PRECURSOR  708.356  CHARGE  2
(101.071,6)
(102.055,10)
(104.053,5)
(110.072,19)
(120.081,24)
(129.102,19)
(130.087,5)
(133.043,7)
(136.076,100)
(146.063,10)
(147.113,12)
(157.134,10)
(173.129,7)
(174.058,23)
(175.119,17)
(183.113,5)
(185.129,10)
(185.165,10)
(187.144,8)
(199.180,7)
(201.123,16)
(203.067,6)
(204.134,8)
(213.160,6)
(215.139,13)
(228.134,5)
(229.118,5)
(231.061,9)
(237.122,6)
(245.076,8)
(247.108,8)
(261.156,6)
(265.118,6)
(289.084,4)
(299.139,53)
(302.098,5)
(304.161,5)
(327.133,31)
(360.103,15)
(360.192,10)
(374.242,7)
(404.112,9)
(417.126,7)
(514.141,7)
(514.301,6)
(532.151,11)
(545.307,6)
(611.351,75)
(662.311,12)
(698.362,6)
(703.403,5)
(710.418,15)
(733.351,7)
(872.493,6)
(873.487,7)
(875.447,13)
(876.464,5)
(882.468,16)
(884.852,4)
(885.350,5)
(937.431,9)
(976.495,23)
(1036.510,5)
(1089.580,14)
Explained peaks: 147.113 (y(1) +K); 374.242 (y(3) +NL); 703.403 (y(6) +SLE); 875.447 (y(8) +GD); 976.495 (y(9) +T); 1089.580 (y(10) +I); 327.133 (b(2) +YY); 129.102 (y(1)-H2O); 130.087 (y(1)-NH3); 299.139 (a(2)); 102.055 (imm E); 136.076 (imm Y)
Suggested sequence: YYITGDSLENLK
Confidence in the match: high
Molecular formula: C64H98N14O22
Monoisotopic mass: 1414.6980 Da
Share of listed intensity explained: 36%
Backbone bonds with an ion: 6 of 11
Protein's organism: Giardia intestinalis
Cleavage: one end was not made by the enzyme
Stretches of unproven order: G5-D6, S7-E9, N10-L11

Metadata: The sample was prepared from Giardia lamblia ATCC 50803. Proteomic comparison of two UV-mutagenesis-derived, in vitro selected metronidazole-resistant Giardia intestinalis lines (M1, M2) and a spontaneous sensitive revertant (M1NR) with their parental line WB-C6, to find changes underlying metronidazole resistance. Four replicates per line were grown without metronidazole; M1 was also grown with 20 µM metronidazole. Conditions of this sample: material: trophozoite cells; medium: TYI-S-33; strain: WB-C6; genotype: parental, metronidazole sensitive. Proteolysis: trypsin. Instrument: Q Exactive Plus (fragmentation by HCD).